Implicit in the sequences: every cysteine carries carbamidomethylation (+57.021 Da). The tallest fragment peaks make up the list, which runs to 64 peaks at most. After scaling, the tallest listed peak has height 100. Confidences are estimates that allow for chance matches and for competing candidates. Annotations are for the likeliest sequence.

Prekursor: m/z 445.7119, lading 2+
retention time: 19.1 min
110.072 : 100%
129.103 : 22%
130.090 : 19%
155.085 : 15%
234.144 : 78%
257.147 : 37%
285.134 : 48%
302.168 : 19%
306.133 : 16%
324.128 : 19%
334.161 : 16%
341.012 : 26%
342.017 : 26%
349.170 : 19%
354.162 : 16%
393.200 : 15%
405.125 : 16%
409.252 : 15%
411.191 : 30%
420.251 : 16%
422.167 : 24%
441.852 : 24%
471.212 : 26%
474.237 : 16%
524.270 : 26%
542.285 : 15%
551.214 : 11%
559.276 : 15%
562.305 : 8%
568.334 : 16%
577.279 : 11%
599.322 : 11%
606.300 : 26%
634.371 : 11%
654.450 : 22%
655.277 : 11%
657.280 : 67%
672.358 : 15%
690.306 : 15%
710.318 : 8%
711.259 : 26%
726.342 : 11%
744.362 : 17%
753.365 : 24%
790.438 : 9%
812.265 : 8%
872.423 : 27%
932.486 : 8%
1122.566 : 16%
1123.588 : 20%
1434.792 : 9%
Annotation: 234.144: y(2), 349.170: y(3), 753.365: y(6), 285.134: b(2), 471.212: b(3), 657.280: b(5), 129.103: y(1)-H2O, 110.072: imm H
Proposed sequence: HFWADSK
Certainty: 95%
Mods: none | Chemical formula: C42H55N11O11 | Calculated mass: 889.4083 Da | Precursor error: +1.1 ppm | Share of listed intensity explained: 34% | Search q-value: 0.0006 | From protein: Cytochrome b5 type B (Cyb5b, Q9CQX2) | Position in protein: 138-144 | Observed mass: 889.409 Da

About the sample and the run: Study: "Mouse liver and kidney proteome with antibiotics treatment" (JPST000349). Species: Mus musculus. The protein sample was treated with trypsin for digestion. Mass spectrometer: TripleTOF 5600.